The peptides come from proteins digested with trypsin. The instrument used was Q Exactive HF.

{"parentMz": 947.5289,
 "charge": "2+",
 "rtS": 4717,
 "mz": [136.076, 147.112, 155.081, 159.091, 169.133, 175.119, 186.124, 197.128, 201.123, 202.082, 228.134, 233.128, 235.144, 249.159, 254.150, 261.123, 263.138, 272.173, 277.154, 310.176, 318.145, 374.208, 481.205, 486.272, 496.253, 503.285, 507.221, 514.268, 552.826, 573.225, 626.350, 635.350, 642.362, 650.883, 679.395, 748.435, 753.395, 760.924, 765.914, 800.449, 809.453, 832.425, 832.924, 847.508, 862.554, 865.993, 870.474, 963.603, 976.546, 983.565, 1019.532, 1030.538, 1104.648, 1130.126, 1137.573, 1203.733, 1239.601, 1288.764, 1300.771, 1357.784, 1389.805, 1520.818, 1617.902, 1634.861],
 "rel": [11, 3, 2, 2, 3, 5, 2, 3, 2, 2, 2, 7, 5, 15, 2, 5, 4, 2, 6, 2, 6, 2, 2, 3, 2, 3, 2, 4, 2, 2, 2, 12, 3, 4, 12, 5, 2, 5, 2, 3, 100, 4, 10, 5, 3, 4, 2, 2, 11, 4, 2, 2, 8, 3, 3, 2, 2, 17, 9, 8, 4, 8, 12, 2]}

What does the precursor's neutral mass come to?
Multiplying (m/z − 1.00728) by 2 gives a neutral mass of 1893.043 Da.

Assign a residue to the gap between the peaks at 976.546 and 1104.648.
That is a gap of 128.102, so it matches lysine (K) (residue mass 128.095).

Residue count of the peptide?
Length: 16 residues.

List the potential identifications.
YIPYGPVKEVLPYLSR
Conf.: confident

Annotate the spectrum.
immonium Y at 136.076; internal GP at 155.081; internal PV-CO at 169.133; y1 at 175.119; internal PV at 197.128; internal LS at 201.123; internal PY-CO at 233.128; a2 at 249.159; internal GPV at 254.150; internal PY at 261.123; b2 at 277.154; internal PYG at 318.145; b3 at 374.208; internal PYGPV at 514.268; y9 2+ at 552.826; y5 at 635.350; y11-NH3 2+ at 642.362; y11 2+ at 650.883; y12 2+ at 679.395; y6 at 748.435; y13 2+ at 760.924; y14-H2O 2+ at 800.449; y14 2+ at 809.453; y7 at 847.508; y15 2+ at 865.993; y8 at 976.546; b9-NH3 at 1030.538; y9 at 1104.648; y11 at 1300.771; y12 at 1357.784; y14 at 1617.902

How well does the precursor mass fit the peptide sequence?
The calculated m/z is 947.5273, so the error is +1.7 ppm.

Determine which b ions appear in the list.
b2 and b3.

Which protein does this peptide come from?
Proline dehydrogenase (A0A7M7QMS9), residues 553 to 568 (not unique: other genes encoding it, 2).